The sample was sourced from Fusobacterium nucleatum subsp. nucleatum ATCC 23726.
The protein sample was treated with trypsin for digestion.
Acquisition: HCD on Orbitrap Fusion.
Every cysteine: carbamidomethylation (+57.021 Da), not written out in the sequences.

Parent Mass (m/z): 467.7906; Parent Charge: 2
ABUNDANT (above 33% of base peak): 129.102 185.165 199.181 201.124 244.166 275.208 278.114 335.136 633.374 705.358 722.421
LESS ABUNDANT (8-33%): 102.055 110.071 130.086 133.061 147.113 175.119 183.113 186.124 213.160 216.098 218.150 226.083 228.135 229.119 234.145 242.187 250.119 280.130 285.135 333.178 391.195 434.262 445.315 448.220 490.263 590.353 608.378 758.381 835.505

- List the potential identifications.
  VLNYGLKK
Confidence: secure

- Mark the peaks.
  m/z 129.102: y1-H2O
m/z 185.165: a2
m/z 722.421: y6
m/z 335.136: NYG internal
m/z 275.208: y2
m/z 147.113: y1
m/z 835.505: y7
m/z 445.315: y4
m/z 608.378: y5
m/z 213.160: b2
m/z 490.263: b4
m/z 130.086: y1-NH3
m/z 448.220: LNYG internal
m/z 391.195: LNY internal

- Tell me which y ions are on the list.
  y1, y2, y4, y5, y6 and y7.